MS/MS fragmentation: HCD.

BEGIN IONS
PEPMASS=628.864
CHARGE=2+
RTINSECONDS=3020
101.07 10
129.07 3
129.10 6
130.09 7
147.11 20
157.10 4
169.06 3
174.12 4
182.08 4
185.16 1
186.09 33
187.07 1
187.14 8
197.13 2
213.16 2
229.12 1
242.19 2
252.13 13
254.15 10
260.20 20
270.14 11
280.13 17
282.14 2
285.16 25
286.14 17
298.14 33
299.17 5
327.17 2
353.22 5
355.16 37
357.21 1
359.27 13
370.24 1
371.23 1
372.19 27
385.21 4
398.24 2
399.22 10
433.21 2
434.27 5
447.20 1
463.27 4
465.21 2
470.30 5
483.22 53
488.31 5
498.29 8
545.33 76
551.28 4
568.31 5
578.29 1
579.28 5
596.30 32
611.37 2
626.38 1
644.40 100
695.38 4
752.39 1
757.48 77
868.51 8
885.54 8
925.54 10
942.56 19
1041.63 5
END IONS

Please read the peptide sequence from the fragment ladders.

The 2+ precursor ion, m/z 628.864, has neutral mass 1255.713 Da.

y ions: C-terminus first, starting mass water plus a proton (19.018):
y1 147.11: +128.09 = K
y2 260.20: +113.09 = L/I
y3 359.27: +99.07 = V
y4 488.31: +129.04 = E
y5 545.33: +57.02 = G
y6 644.40: +99.07 = V
y7 757.48: +113.08 = L/I
y8 885.54: +128.06 = Q
y9 942.56: +57.02 = G
y10 1041.63: +99.07 = V
Taking the last y ion from MH+ leaves 215.09 = perhaps N + T, or Q + S (order unknown)

From these steps alone: [215.09 Da]VGQLVGEVLK. Read L as L or I.

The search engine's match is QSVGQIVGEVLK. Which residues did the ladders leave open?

215.09 Da is QS, whose residues add up to 215.091.
Total: 1255.714 Da calculated, 1255.713 Da from the precursor.

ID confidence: 0.99
Interpreted peaks:
* 101.07 = a1
* 129.10 = y1-18
* 130.09 = y1-17
* 147.11 = y1
* 157.10 = internal-VG
* 169.06 = internal-GE-18
* 185.16 = internal-IV-28
* 186.09 = internal-GQ
* 187.07 = internal-GE
* 213.16 = internal-IV
* 229.12 = internal-EV
* 242.19 = y2-18
* 260.20 = y2
* 285.16 = internal-VGQ
* 286.14 = internal-VGE
* 298.14 = b3-17
* 299.17 = internal-GQI
* 355.16 = b4-17
* 359.27 = y3
* 370.24 = y7-18^2
* 372.19 = b4
* 385.21 = internal-VGEV
* 398.24 = internal-VGQI
* 399.22 = internal-IVGE
* 434.27 = y8-18^2
* 463.27 = y9-17^2
* 470.30 = y4-18
* 483.22 = b5-17
* 488.31 = y4
* 545.33 = y5
* 596.30 = b6-17
* 626.38 = y6-18
* 644.40 = y6
* 695.38 = b7-17
* 752.39 = b8-17
* 757.48 = y7
* 868.51 = y8-17
* 885.54 = y8
* 925.54 = y9-17
* 942.56 = y9
* 1041.63 = y10